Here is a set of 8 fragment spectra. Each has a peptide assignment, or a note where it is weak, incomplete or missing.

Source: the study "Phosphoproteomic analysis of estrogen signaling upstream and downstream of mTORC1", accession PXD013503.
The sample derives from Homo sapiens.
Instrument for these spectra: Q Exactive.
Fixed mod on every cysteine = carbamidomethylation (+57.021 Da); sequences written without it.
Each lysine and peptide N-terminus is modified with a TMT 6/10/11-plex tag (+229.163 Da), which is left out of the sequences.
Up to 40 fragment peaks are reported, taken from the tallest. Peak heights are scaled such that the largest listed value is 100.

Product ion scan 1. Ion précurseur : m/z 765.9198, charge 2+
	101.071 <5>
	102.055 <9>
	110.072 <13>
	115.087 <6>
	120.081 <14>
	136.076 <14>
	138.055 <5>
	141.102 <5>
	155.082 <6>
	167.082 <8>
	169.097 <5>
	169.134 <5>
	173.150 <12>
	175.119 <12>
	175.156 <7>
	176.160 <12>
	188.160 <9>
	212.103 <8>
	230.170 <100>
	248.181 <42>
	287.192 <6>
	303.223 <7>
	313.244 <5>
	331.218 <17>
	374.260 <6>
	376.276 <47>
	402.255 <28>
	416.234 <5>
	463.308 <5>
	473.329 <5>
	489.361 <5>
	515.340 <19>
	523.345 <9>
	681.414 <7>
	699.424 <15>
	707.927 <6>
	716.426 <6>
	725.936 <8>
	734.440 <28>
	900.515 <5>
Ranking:
- TAITT[Phospho]PNFK - 0.85
- TAIT[Phospho]TPNFK - 0.10
Too few site-determining ions to place the modification firmly.
Error: -0.6 ppm; Share of listed intensity explained: 55%
Explained peaks under the best match: 120.081 imm(F), 230.170 tag ion, 303.223 a1+, 331.218 b1+, 374.260 a2+, 376.276 y1+, 402.255 b2+, 515.340 b3+, 523.345 y2+, 699.424 b5-H3PO4+, 716.426 y4-H2O+, 734.440 y4+

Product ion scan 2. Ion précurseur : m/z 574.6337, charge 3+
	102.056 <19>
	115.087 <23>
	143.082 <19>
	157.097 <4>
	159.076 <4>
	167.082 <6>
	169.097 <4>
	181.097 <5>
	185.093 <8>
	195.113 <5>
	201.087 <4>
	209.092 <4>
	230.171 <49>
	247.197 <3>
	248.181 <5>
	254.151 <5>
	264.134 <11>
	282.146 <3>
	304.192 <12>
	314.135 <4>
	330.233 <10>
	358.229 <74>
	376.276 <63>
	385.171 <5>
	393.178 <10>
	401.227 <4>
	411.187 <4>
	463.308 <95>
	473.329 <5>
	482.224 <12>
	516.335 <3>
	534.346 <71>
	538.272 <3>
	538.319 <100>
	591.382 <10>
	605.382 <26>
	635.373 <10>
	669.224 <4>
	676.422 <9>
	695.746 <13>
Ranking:
- QPT[Phospho]PPSEAAASK - 0.95
Error: -0.6 ppm; Share of listed intensity explained: 88%
Explained peaks: 102.056 imm(E), 115.087 AA-CO internal, 143.082 AA internal, 157.097 PS-CO internal, 159.076 AS internal, 167.082 PS-H2O internal, 185.093 PS internal, 195.113 PP internal, 201.087 EA internal, 230.171 tag ion, 264.134 PPS-H2O internal, 282.146 PPS internal, 314.135 PSE internal, 330.233 a1+, 358.229 b1+, 376.276 y1+, 385.171 PSEA internal, 411.187 PPSE internal, 463.308 y2+, 482.224 PPSEA internal, 516.335 y3-H2O+, 534.346 y3+, 538.319 b3-H3PO4+, 605.382 y4+, 635.373 b4-H3PO4+, 676.422 y5+

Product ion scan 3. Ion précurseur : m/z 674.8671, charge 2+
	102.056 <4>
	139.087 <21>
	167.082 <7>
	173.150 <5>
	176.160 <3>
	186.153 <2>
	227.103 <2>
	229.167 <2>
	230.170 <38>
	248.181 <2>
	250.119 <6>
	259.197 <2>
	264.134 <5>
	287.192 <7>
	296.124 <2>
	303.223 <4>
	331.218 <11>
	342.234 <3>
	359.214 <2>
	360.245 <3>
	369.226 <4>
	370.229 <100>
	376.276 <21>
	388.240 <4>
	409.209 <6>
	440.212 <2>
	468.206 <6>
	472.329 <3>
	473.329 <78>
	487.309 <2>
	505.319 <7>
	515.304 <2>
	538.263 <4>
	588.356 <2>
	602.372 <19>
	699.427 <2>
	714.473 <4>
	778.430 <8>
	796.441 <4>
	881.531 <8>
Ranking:
- GT[Phospho]PPVDPK - 0.99
Error: -0.6 ppm; Share of listed intensity explained: 66%
Explained peaks: 230.170 tag ion, 259.197 a1+, 287.192 b1+, 370.229 b2-H3PO4+, 376.276 y1+, 409.209 PPVD internal, 440.212 a2+, 468.206 b2+, 473.329 y2+, 588.356 y3+, 778.430 b6-H3PO4+, 881.531 y6+

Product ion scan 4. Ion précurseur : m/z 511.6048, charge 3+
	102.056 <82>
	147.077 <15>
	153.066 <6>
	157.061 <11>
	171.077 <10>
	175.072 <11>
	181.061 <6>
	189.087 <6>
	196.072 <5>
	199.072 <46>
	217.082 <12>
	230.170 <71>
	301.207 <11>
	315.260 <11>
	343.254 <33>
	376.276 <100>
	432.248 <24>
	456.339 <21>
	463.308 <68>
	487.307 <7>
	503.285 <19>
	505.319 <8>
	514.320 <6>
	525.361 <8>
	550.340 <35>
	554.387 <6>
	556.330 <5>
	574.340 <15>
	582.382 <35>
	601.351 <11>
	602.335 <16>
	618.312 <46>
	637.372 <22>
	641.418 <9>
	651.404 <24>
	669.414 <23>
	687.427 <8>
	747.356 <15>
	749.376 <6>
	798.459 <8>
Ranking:
- LLS[Phospho]GSESSSK - 0.95
Error: +1.6 ppm; Share of listed intensity explained: 71%
Explained peaks: 102.056 imm(E), 147.077 SS-CO internal, 157.061 SS-H2O internal, 175.072 SS internal, 189.087 SE-CO internal, 199.072 SE-H2O internal, 217.082 SE internal, 230.170 tag ion, 315.260 a1+, 343.254 b1+, 376.276 y1+, 456.339 b2+, 463.308 y2+, 525.361 b3-H3PO4+, 550.340 y3+, 582.382 b4-H3PO4+, 637.372 y4+, 669.414 b5-H3PO4+, 749.376 b5-H2O+, 798.459 b6-H3PO4+

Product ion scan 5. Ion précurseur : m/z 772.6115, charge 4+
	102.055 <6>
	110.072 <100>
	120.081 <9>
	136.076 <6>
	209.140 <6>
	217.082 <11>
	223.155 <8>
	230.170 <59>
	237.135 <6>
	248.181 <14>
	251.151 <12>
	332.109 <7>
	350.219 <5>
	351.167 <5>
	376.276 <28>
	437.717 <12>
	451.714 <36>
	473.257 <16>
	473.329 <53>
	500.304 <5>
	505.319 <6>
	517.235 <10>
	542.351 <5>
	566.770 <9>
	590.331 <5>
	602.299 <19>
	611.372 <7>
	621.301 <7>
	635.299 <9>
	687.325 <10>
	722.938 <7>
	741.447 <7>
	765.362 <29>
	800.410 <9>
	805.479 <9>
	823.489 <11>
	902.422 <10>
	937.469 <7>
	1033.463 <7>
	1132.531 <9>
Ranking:
- QDEYHMVHLVCTSRT[Phospho]PPSS[Phospho]PK - 0.55
- QDEYHMVHLVCTS[Phospho]RTPPSS[Phospho]PK - 0.20
- QDEYHMVHLVCT[Phospho]SRTPPSS[Phospho]PK - 0.10
Too few site-determining ions to place the modification firmly.
Explained peaks under the best match: 102.055 imm(E), 110.072 imm(H), 136.076 imm(Y), 209.140 VH-CO internal, 223.155 HL-CO internal, 230.170 tag ion, 237.135 VH internal, 251.151 HL internal, 350.219 VHL internal, 376.276 y1+, 451.714 b5++, 473.257 b2+, 473.329 y2+, 517.235 b6++, 542.351 y3-H3PO4+, 566.770 b7++, 602.299 b3+, 635.299 b8++, 765.362 b4+, 823.489 y6-H3PO4+, 902.422 b5+, 1033.463 b6+, 1132.531 b7+

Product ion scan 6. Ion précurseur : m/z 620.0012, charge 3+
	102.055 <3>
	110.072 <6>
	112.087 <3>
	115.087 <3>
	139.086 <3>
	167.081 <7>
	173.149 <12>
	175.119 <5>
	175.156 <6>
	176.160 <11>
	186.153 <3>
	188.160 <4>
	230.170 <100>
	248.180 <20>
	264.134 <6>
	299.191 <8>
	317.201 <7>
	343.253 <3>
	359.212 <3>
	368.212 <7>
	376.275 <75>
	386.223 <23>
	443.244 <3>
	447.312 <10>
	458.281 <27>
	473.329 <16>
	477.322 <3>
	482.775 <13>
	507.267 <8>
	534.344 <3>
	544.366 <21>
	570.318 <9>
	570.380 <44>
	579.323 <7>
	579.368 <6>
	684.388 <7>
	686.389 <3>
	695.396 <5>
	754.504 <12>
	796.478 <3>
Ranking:
- IDSRPPS[Phospho]PEPPK - 0.95
Error: +0.8 ppm; Share of listed intensity explained: 56%
Explained peaks: 102.055 imm(E), 112.087 imm(R-NH3), 230.170 tag ion, 343.253 b1+, 376.275 y1+, 458.281 b2+, 473.329 y2+, 482.775 b7-H3PO4++, 570.380 y3+, 684.388 b4-NH3+, 796.478 y5+

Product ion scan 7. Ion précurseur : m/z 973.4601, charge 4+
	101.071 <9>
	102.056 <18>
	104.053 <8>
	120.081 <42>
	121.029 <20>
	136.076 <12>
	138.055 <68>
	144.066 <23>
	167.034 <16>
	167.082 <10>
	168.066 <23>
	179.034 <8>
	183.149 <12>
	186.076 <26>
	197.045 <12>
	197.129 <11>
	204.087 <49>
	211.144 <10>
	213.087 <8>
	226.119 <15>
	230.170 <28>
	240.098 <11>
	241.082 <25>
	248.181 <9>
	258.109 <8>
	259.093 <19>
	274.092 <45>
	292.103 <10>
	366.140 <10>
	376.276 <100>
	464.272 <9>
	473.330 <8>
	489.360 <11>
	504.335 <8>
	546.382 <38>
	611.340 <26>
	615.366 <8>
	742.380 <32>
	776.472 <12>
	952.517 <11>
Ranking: no confident match

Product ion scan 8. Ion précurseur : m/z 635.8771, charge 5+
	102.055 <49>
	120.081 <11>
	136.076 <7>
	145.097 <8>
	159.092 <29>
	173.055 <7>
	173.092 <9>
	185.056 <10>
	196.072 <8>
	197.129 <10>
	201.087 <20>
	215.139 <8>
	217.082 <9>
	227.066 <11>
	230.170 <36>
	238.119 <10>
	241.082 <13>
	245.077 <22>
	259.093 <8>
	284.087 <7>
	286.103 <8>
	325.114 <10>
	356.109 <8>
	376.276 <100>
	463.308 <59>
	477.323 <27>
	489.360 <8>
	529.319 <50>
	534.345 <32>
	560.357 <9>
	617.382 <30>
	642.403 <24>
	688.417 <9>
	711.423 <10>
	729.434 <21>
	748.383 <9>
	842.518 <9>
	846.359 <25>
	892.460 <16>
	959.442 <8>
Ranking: none found